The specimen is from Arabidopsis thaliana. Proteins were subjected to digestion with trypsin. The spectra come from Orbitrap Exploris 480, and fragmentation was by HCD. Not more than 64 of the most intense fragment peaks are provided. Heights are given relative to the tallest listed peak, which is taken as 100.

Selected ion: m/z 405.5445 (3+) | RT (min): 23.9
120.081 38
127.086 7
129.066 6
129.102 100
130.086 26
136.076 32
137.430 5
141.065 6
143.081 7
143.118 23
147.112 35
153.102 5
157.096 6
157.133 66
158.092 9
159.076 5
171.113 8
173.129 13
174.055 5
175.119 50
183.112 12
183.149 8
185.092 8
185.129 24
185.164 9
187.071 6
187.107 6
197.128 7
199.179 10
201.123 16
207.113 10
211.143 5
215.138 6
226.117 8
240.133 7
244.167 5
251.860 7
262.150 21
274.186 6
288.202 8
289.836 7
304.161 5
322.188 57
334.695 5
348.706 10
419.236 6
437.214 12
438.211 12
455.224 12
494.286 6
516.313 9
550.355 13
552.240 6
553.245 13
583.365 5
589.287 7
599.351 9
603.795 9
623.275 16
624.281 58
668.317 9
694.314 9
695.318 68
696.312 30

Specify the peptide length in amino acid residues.
Residues: 10.

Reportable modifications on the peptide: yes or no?
Yes, it has oxidation on M6.

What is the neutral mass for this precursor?
M = (m/z − 1.00728) × 3 = 1213.612 Da.

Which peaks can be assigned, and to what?
158.092 y1-NH3
175.119 y1
226.117 b2-NH3
274.186 y2
322.188 b3-H2O
437.214 b4-H2O
438.211 y7++
455.224 b4
516.313 y4
599.351 y5-CH4SO

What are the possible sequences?
KNPDPM[+15.9949]ELVR (0.99)

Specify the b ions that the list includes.
b4.

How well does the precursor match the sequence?
We calculate m/z 405.5448, so the error is -0.7 ppm.